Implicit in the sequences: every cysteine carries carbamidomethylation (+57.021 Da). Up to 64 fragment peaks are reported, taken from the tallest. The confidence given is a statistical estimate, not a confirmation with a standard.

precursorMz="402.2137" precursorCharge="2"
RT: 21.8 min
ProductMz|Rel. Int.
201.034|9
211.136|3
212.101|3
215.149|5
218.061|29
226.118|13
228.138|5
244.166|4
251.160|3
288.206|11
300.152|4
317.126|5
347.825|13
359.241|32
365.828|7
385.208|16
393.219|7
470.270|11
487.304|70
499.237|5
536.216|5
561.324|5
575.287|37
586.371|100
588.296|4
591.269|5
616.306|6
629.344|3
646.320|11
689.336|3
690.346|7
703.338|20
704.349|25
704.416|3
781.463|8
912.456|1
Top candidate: GCVQALR [strong, 95%]
Elemental formula: C32H58N12O10S | Theoretical neutral mass: 802.4120 Da | Matched intensity: 53% | From protein: adenosylhomocysteinase (LOC110527644, A0A8C7LPT5) | Protein positions: 245-251 | Organism: Oncorhynchus mykiss | Measured neutral mass: 802.413 Da | Order taken from the database: G1-C2, L6-R7
Assigned peaks:
218.06 b2
228.14 int. VQ
288.21 y2
317.13 b3
359.24 y3
470.27 y4-NH3
487.30 y4
586.37 y5

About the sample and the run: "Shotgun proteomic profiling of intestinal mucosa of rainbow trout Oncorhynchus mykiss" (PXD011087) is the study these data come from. Species sampled: Oncorhynchus mykiss. Sample conditions: material: posterior intestinal mucosa; treatment: Yersinia ruckeri biotype 1 (CSF007-82) bath exposure; time: 3 days post exposure; extract: FASP tryptic digest. The protease here was trypsin. Source instrument: TripleTOF 5600.